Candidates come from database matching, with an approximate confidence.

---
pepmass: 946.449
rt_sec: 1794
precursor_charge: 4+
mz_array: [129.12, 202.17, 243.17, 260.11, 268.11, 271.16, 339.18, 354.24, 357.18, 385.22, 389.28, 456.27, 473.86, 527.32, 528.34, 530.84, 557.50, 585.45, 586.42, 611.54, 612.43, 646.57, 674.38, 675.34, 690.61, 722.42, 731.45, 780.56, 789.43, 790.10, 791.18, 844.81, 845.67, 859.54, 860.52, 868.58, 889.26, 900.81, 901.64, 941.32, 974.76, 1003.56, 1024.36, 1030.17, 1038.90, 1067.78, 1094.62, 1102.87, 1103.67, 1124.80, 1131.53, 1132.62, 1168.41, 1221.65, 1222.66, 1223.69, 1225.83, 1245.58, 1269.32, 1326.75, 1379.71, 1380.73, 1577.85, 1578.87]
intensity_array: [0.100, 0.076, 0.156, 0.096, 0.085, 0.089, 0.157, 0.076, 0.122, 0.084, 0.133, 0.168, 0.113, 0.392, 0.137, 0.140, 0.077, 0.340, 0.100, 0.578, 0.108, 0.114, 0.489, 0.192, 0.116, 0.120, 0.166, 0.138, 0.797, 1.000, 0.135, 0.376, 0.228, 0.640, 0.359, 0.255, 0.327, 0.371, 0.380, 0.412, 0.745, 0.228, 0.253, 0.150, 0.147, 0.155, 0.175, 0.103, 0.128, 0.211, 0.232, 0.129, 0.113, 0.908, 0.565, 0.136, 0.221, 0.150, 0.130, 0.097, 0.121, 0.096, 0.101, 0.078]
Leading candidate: NRNAAFGQSGGANSDSNSVGNAQPTSAPSVESHPVLEK selected as M+1, 70%; alternatively NRNAAFGQSGGANSDSNSVGNAQ(deam)PTSAPSVESHPVLEK, 15%
Protein: YTH domain-containing family protein 1 (Ythdf1, P59326)
Location: 333-370
Protein's organism: Mus musculus
Assignments for the first candidate: {"129.12": "y1-H2O", "243.17": "a2", "271.16": "b2", "385.22": "b3", "389.28": "y3", "456.27": "b4", "473.86": "b9++", "527.32": "b5", "528.34": "b5 isotope", "530.84": "b11++", "557.50": "b12-H2O++", "585.45": "y5", "586.42": "y5 isotope", "611.54": "y11++", "674.38": "b6", "675.34": "b6 isotope", "690.61": "y13++", "722.42": "y6", "731.45": "b7", "789.43": "y15++", "859.54": "b8", "860.52": "b8 isotope", "868.58": "b18++", "889.26": "y17++", "974.76": "y19++", "1003.56": "b10", "1024.36": "y20++", "1030.17": "b22-H2O++", "1038.90": "b22++", "1067.78": "y21++", "1124.80": "y22++ or y10", "1131.53": "b12", "1132.62": "b12 isotope", "1168.41": "y23++", "1221.65": "y11", "1222.66": "y11 isotope", "1225.83": "y24++", "1245.58": "b13 or b26++", "1269.32": "y25++", "1379.71": "y13", "1380.73": "y13 isotope", "1577.85": "y15", "1578.87": "y15 isotope"}

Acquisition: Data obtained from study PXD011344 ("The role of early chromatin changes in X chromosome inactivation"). Derived from Mus musculus. Recorded for this sample: strain: TX1072 female embryonic stem cell line or derived clone; material: embryonic stem cell nuclear extract; extract: anti-FLAG immunoprecipitation, on-bead digest. The proteins had been digested by trypsin. The measurements used Orbitrap Fusion as the mass spectrometer and HCD for fragmentation. MS2 resolution: low (0.5 m/z tolerance).